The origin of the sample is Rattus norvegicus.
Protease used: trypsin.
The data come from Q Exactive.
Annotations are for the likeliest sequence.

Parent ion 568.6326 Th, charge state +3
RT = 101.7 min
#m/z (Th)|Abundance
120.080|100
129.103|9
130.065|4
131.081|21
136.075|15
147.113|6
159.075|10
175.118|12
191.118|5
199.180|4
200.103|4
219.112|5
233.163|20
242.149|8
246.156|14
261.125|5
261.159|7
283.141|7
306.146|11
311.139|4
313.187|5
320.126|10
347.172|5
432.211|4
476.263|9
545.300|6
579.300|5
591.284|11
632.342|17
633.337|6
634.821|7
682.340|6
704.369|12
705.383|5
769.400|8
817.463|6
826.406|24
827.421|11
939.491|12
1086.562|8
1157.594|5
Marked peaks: 175.118: y(1), 246.156: y(2), 432.211: y(4), 545.300: y(5), 632.342: y(6), 769.400: y(7), 826.406: y(8), 939.491: y(9), 1086.562: y(10), 1157.594: y(11), 579.300: y(11)(2+), 159.075: b(2), 306.146: b(3), 634.821: y(12)-NH3(2+), 131.081: a(2), 191.118: int(AF-CO), 200.103: int(QA), 219.112: int(AF), 233.163: int(FL-CO), 242.149: int(LQ), 261.159: int(FL), 313.187: int(LQA), 347.172: int(QAF), 120.080: Imm-F
ID: SAFLQAFLGHSLGEAR (confident, 99%)
PTMs: none
Chemical formula: C77H118N22O22
Calculated mass: 1702.8791 Da
Precursor error: -1.8 ppm
Bonds covered: 12 of 15
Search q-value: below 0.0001
Measured neutral mass: 1702.876 Da